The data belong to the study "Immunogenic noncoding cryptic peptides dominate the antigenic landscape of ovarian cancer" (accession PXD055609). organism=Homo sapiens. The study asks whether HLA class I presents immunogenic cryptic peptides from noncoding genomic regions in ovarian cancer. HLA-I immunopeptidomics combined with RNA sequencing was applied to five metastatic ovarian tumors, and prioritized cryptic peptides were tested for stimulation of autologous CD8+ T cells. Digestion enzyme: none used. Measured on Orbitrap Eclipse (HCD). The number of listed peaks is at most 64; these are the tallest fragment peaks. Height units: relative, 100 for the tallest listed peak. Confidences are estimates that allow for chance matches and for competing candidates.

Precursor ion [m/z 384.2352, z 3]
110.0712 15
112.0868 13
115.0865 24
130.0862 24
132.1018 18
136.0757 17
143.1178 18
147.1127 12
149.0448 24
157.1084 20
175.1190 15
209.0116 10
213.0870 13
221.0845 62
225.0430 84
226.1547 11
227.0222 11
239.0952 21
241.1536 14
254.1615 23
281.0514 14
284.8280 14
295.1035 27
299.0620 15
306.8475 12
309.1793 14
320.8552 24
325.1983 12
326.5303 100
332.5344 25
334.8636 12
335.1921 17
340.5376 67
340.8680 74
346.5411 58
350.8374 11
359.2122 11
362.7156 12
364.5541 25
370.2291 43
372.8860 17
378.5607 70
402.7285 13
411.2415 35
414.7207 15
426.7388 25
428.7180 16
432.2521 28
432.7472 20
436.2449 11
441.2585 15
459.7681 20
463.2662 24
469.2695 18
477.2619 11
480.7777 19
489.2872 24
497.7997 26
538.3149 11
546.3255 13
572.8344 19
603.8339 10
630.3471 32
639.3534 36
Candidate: RPARPERRL
Conf.: fairly high
Calculated mass: 1149.6843 Da | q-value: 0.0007 | Source protein: RNA polymerase II subunit A C-terminal domain phosphatase (CTDP1, Q9Y5B0) | Location: 75-83 | Taxon: Homo sapiens | Residues the ladder does not order: P5-R7
Fragment matches:
m/z 112.0868: imm R-NH3
m/z 132.1018: y(1)
m/z 241.1536: b(4)²⁺
m/z 254.1615: b(2)
m/z 325.1983: b(3)
m/z 378.5607: p-NH3³⁺
m/z 432.2521: b(7)²⁺
m/z 489.2872: y(8)-NH3²⁺
m/z 497.7997: y(8)²⁺